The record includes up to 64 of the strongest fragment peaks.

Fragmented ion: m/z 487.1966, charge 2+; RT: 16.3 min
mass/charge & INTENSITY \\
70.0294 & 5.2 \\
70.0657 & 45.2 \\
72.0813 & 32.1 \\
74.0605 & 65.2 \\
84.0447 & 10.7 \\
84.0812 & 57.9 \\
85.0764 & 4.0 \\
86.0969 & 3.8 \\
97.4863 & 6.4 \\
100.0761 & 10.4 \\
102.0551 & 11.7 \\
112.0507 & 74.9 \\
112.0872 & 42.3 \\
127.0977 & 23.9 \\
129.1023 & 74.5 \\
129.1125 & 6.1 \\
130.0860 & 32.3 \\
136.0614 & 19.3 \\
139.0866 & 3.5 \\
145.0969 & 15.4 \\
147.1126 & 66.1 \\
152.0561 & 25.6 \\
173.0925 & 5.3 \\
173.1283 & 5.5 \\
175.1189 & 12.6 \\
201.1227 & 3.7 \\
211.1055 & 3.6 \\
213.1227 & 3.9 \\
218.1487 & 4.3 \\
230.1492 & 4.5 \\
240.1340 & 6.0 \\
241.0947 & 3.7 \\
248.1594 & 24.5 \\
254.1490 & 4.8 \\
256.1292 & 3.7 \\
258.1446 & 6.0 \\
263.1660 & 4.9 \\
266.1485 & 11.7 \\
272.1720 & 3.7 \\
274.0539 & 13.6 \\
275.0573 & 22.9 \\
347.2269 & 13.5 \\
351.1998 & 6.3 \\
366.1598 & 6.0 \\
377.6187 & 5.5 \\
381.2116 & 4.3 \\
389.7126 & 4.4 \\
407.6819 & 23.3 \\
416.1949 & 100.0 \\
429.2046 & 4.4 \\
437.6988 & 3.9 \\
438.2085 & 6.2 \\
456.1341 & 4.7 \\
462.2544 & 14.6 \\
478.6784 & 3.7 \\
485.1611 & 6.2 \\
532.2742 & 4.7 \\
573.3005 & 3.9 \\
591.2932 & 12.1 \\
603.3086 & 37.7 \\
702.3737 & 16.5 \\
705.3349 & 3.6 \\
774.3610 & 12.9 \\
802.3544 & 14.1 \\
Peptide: TS[Phospho]NEDVTK
Reliability: 0.95
Next best: n/a
Mods: phosphorylation on S2
Elemental formula: C35H61N10O20P
Intensity explained: 41%
Backbone bonds with an ion: 6 of 7
Protein: PC4 and SFRS1-interacting protein (PSIP1, F6W6Z6)
Residues: 128-135
Taxon: Macaca mulatta
Precursor neutral mass: 972.379 Da
Order taken from the database: T1-S2
Peak labels:
129.1023  y1-H2O
147.1126  y1
74.0605  a1
84.0812  imm. K-NH3
130.0860  y1-NH3
72.0813  imm. V
248.1594  y2
462.2544  y4
347.2269  y3
774.3610  y7-H3PO4
591.2932  y5
102.0551  imm. E
84.0447  imm. E-H2O
438.2085  precursor-H3PO4^2
230.1492  y2-H2O
478.6784  precursor-NH3^2
705.3349  y6

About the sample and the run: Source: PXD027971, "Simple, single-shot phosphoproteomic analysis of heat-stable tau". The study's record names Macaca mulatta and Rattus norvegicus. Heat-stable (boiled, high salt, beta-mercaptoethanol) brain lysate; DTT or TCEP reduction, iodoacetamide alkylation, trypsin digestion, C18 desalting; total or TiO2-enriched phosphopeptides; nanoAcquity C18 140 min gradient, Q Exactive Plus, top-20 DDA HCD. Experimental condition: material: dorsolateral prefrontal cortex; time: 25.3 years of age; age group: aged; extract: heat-stable fraction, TiO2 phosphopeptide enrichment. The proteins underwent trypsin digestion.